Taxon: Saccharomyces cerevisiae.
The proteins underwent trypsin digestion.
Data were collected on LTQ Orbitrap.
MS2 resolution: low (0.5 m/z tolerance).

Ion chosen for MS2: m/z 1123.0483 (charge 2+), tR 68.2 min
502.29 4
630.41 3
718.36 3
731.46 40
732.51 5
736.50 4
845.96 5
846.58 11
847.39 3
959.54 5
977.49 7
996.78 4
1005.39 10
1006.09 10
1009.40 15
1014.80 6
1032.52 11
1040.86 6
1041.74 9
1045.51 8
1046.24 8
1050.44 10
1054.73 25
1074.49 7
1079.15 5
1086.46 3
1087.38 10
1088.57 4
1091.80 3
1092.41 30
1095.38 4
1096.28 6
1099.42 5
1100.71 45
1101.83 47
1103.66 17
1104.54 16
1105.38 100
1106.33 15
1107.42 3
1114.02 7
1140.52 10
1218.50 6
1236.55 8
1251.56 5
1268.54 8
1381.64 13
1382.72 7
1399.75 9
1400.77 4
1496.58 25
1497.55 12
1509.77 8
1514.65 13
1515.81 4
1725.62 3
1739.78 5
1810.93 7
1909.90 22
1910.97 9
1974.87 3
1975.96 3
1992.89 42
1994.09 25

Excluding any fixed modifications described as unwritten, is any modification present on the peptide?
Negative.

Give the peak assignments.
y5 502.29 | y6 630.41 | b7-H2O 718.36 | y7 731.46 | y7 13C 732.51 | b7 736.50 | y8 or b8-H2O 846.58 | b9-H2O 959.54 | b9 977.49 | y18(2+) 1006.09 | y9 1009.40 | y19-H2O(2+) 1045.51 | b19(2+) 1050.44 | y19(2+) 1054.73 | b10-H2O 1087.38 | b10 1105.38 | b10 13C 1106.33 | parent-H2O(2+) 1114.02 | y10 1140.52 | b11-H2O 1218.50 | b11 1236.55 | y11-NH3 1251.56 | y11 1268.54 | y12 1381.64 | b12 1399.75 | b12 13C 1400.77 | b13-H2O 1496.58 | b13-H2O 13C 1497.55 | y13 1509.77 | b13 1514.65 | b13 13C 1515.81 | b15-H2O 1725.62 | y15 1739.78 | y16 1810.93 | y17 1909.90 | y17 13C 1910.97 | y18-H2O 1992.89 | y18-H2O 13C 1994.09

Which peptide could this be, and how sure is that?
HPTVATEQLQMYDTQGNLAK
ID confidence: 99%

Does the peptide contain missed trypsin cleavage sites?
Missed sites: 0.

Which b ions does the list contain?
b7, b9, b10, b11, b12, b13 and b19.

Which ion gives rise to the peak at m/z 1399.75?
The ion b12 gives the peak at m/z 1399.75; it corresponds to the first 12 residues (HPTVATEQLQMY), charge 1+.

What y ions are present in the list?
y5, y6, y7, y9, y10, y11, y12, y13, y15, y16, y17, y18 and y19.